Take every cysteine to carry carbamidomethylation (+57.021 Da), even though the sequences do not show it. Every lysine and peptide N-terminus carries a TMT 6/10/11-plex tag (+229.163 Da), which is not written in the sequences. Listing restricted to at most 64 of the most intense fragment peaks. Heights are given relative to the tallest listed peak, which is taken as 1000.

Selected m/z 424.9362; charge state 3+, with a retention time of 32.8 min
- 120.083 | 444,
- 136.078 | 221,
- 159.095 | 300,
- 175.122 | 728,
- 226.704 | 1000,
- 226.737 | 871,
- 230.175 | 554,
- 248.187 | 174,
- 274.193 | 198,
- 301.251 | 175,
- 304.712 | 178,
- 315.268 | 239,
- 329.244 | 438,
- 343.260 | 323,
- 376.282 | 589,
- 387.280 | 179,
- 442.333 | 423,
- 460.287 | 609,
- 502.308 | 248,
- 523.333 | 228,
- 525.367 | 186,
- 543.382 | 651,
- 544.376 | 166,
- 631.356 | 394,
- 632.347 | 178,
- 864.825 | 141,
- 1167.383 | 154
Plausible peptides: {"LVTVEDIVR": 0.99}
Modifications: only the fixed ones
Elemental formula: C54[13C]4H102N13[15N]O17
Matched intensity: 41%
Observed mass: 1271.787 Da
Order not shown by the fragments: none
Annotation:
- 120.083 | 444 unknown,
- 136.078 | 221 unknown,
- 159.095 | 300 unknown,
- 175.122 | 728 y1,
- 226.704 | 1000 unknown,
- 226.737 | 871 unknown,
- 230.175 | 554 cleaved tag,
- 248.187 | 174 unknown,
- 274.193 | 198 y2,
- 301.251 | 175 unknown,
- 304.712 | 178 unknown,
- 315.268 | 239 a1,
- 329.244 | 438 unknown,
- 343.260 | 323 b1,
- 376.282 | 589 unknown,
- 387.280 | 179 y3,
- 442.333 | 423 b2,
- 460.287 | 609 unknown,
- 502.308 | 248 y4,
- 523.333 | 228 unknown,
- 525.367 | 186 b3-H2O,
- 543.382 | 651 b3,
- 544.376 | 166 unknown,
- 631.356 | 394 y5,
- 632.347 | 178 unknown,
- 864.825 | 141 unknown,
- 1167.383 | 154 unknown

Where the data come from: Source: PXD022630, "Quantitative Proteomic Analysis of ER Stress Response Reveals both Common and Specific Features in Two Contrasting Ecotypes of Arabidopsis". Species of origin: Arabidopsis thaliana. The sample: material: whole seedlings. Protein cleavage by trypsin. Setup: Q Exactive, HCD.